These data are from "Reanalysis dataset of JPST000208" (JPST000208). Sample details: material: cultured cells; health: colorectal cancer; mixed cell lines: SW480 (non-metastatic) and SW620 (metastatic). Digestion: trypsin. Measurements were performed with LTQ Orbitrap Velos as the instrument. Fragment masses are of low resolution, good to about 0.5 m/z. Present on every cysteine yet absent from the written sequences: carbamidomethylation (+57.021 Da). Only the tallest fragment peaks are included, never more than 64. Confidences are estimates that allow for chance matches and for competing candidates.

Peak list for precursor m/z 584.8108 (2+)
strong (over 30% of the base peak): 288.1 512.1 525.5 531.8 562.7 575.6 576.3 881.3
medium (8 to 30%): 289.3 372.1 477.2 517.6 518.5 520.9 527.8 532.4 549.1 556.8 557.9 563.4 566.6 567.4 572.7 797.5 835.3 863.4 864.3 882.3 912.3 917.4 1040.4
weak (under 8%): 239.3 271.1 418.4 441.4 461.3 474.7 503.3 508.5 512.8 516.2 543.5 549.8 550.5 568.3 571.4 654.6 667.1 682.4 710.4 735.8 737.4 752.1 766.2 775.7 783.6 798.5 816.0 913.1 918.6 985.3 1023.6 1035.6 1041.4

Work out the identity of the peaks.
y2 at 288.1, y6 at 710.4, y7 at 797.5, y8 at 912.3, y9 at 1040.4, y9++ at 520.9, b3 at 372.1, b7 at 766.2, b8 at 881.3, y2-NH3 at 271.1, b8-H2O at 863.4, b8-NH3 at 864.3, prec-H2O++ at 575.6, y7 M+1 at 798.5, b8 M+1 at 882.3, y8 M+1 at 913.1, y9 M+1 at 1041.4

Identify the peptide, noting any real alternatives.
KQDSGHLDLR [0.99]

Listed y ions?
y2, y6, y7, y8 and y9.

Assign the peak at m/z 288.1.
Ion y2 is the peak at m/z 288.1: the last 2 residues (LR), charge 1+.

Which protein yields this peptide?
N(6)-adenosine-methyltransferase catalytic subunit METTL3 (METTL3, Q86U44), residues 27 to 36.